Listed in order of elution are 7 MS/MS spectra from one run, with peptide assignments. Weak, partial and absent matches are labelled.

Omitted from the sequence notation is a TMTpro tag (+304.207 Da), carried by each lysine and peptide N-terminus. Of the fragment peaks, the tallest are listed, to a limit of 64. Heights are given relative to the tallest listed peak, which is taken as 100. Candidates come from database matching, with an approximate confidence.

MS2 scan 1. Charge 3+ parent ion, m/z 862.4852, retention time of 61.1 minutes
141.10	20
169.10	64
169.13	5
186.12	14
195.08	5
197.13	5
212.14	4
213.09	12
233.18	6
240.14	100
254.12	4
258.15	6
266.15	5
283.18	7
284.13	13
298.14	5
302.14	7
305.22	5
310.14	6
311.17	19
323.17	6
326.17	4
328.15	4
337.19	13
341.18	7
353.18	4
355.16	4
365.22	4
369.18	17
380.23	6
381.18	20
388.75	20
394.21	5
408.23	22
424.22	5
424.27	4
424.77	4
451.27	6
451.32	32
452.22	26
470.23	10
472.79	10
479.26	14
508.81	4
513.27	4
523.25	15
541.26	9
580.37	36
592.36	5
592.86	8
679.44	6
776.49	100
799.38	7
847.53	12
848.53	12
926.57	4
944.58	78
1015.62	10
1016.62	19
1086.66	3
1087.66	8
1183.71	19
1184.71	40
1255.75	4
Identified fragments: whole tag (305.22), int(PVE) (326.17), y4-NH3++ (380.23), y4++ (388.75), y5++ (424.27), y5++ iso1 (424.77), y1 (451.32), y2 (580.37), y3 (679.44), y4 (776.49), y5 (847.53), y5 iso1 (848.53)
Best match: KGEELEEEWAPVEK - moderate, 65%

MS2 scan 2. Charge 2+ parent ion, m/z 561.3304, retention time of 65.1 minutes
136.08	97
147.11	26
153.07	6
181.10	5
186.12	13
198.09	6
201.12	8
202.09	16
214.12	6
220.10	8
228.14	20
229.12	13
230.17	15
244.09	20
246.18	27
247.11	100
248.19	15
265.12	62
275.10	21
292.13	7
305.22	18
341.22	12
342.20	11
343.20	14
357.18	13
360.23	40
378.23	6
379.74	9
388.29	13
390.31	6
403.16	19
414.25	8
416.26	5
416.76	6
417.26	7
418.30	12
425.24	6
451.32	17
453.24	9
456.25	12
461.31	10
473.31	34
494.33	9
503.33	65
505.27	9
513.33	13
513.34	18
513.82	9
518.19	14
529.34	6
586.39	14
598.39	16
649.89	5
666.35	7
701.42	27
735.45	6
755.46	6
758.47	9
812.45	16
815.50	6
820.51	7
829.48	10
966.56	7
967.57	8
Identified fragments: -
Best match: unassigned

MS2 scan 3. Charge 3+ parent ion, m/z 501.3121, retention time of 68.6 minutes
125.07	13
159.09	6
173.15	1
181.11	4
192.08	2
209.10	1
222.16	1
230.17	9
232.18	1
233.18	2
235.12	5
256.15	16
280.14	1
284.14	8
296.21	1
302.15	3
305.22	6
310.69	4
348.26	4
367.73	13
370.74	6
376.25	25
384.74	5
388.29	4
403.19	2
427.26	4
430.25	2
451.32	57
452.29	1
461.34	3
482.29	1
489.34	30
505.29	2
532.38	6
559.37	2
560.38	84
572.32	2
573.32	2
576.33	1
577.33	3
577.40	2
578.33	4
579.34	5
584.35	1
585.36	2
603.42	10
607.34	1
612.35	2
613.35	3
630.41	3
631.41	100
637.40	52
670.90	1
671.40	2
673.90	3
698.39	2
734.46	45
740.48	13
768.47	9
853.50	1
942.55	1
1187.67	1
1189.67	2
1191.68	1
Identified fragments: imm. W (159.09), int(AH-CO) (181.11), int(AH) (209.10), int(HP) (235.12), int(PW-CO) (256.15), int(AAH) (280.14), int(PW) (284.14), whole tag (305.22), y2-NH3++ (310.69), a1 (348.26), y3++ (367.73), b1 (376.25), b5++ (384.74), y1 (451.32), a2 (461.34), b2 (489.34), a3 (532.38), b3 (560.38), a4 (603.42), b4 (631.41), y2 (637.40), y3 (734.46), a5 (740.48), b5 (768.47), y4-H2O (853.50), y5 (942.55)
Best match: ALAAHPWK - very strong, 99%
Mods: only the fixed ones; Explained intensity: 84%

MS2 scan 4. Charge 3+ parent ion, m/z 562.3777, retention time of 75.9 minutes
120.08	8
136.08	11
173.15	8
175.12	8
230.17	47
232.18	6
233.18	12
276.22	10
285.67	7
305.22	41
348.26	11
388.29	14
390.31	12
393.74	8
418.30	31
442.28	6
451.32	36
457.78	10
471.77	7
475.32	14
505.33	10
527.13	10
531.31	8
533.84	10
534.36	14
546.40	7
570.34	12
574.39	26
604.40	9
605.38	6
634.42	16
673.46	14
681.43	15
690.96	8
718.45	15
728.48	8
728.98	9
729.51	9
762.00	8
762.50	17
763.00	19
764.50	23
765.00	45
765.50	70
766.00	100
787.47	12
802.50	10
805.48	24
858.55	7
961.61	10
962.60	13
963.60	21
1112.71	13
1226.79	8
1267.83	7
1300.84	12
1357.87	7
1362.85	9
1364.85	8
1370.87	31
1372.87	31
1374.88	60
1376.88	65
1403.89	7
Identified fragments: whole tag (305.22), a1 (390.31), b1 (418.30), y1 (451.32), b2 (475.32), a3 (546.40), b3 (574.39), y6++ (634.42), b4 (673.46), b5 (802.50), y6 (1267.83)
Best match: LGVVEKK - strong, 90%
Mods: only the fixed ones; Explained intensity: 18%

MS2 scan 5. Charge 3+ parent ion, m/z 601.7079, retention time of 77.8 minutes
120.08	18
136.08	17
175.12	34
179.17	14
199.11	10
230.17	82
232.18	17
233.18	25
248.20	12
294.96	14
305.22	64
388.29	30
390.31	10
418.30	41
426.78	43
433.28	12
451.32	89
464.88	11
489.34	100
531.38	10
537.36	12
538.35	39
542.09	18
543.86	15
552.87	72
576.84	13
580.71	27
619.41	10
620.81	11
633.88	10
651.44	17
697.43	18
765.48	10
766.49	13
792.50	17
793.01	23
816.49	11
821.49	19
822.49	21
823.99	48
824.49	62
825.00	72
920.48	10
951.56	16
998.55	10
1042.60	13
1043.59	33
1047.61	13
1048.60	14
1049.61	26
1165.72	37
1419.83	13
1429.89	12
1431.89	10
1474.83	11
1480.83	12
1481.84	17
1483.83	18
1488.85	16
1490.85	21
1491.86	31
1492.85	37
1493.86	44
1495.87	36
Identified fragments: whole tag (305.22), b2++ (426.78), y1 (451.32), y2 (538.35), b4++ (576.84), y3 (651.44), y4 (765.48), y5 (951.56)
Best match: KDWNLSK - strong, 85%
Mods: only the fixed ones; Explained intensity: 18%

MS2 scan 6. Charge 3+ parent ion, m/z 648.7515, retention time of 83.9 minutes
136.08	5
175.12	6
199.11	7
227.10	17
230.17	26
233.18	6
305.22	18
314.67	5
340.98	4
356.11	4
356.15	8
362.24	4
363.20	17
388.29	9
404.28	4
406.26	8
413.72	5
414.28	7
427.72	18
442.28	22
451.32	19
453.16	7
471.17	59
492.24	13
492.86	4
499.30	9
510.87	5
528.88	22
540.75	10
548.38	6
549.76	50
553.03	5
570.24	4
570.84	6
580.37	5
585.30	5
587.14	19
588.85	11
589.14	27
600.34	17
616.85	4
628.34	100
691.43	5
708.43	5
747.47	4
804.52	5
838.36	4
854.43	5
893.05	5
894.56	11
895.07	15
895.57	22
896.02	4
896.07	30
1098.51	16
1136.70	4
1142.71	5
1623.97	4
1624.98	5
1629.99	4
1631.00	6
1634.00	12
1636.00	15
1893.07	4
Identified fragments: whole tag (305.22), b1 (406.26), y1 (451.32), y2 (580.37), b4 (691.43), y3 (708.43), b8++ (747.47), b5 (804.52)
Best match: TLATLKQEK - strong, 90%
Mods: only the fixed ones; Explained intensity: 9%

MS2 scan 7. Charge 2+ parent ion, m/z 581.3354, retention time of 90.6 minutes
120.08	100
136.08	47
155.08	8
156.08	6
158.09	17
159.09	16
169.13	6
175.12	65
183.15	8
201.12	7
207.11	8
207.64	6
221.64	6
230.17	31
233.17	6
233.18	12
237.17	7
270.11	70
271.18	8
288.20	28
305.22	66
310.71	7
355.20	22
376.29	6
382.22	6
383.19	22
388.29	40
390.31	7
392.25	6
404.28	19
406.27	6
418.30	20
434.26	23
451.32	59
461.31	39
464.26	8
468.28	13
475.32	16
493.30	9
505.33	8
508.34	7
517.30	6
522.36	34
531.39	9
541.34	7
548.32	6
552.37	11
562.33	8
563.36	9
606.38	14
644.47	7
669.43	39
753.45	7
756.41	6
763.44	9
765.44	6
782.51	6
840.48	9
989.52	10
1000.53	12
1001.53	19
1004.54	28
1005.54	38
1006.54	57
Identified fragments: imm. F (120.08), y1-NH3 (158.09), y1 (175.12), whole tag (305.22), b1 (406.27), b2 (493.30), b3 (606.38), b4 (753.45), y6 (756.41), b5 (840.48)
Best match: TSLFSFR - weak, 55% / TSIFSFR - very weak, 20%
These differ only by I and L, which have the same mass.

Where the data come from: The biological source of the sample is Mus musculus. The study examines how protein solubility in mouse cerebellum changes with age, profiling soluble and insoluble (insolubilome) tissue fractions. Samples were pooled in one 18-plex TMT set, and each run is one basic pH reverse phase fraction of that pooled mix. Sample conditions: run type: fraction series; material: cerebellum; fraction: 30. Digestion of the proteins employed trypsin. Precursors were fragmented using HCD; instrument: Orbitrap Exploris 480.